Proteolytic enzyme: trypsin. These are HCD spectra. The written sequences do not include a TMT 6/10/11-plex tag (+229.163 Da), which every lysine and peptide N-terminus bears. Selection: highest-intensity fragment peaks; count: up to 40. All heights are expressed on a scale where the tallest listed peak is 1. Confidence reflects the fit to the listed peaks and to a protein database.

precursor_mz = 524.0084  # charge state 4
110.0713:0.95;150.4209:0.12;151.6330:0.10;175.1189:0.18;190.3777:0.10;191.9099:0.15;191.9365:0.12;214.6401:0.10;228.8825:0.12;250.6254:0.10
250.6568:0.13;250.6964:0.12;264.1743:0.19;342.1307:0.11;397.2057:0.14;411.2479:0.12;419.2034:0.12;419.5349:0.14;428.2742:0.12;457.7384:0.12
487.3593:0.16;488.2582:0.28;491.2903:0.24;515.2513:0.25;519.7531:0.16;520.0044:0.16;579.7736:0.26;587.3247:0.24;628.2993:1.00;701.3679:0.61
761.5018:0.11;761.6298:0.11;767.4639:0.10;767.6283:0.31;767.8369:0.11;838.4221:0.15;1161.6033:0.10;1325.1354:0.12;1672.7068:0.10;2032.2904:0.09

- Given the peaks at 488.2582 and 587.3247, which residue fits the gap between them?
  The gap equals 99.0665 and corresponds to valine (V), which has a residue mass of 99.0684.

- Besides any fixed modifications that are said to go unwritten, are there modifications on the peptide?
  No, none.

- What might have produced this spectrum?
  1. EEVNHPEDEEEVPRR, probability 99%

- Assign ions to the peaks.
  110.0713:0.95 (imm(H));150.4209:0.12 (?);151.6330:0.10 (?);175.1189:0.18 (y(1));190.3777:0.10 (?);191.9099:0.15 (?);191.9365:0.12 (?);214.6401:0.10 (y(3)^2);228.8825:0.12 (?);250.6254:0.10 (?)
250.6568:0.13 (?);250.6964:0.12 (?);264.1743:0.19 (y(4)^2);342.1307:0.11 (int(PED));397.2057:0.14 (?);411.2479:0.12 (y(3)-NH3);419.2034:0.12 (y(10)^3);419.5349:0.14 (y(10)^3 iso1);428.2742:0.12 (y(3));457.7384:0.12 (y(7)^2)
487.3593:0.16 (?);488.2582:0.28 (b(2));491.2903:0.24 (?);515.2513:0.25 (y(8)^2);519.7531:0.16 (precursor-NH3^4);520.0044:0.16 (precursor-NH3^4 iso1);579.7736:0.26 (y(9)^2);587.3247:0.24 (b(3));628.2993:1.00 (y(10)^2);701.3679:0.61 (b(4))
761.5018:0.11 (?);761.6298:0.11 (?);767.4639:0.10 (?);767.6283:0.31 (?);767.8369:0.11 (?);838.4221:0.15 (b(5));1161.6033:0.10 (?);1325.1354:0.12 (?);1672.7068:0.10 (?);2032.2904:0.09 (?)

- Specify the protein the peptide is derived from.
  Probable DNA-directed RNA polymerase subunit delta (rpoE, A0A6N2ZCW5), residues 92 to 106.

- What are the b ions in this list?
  b2, b3, b4 and b5.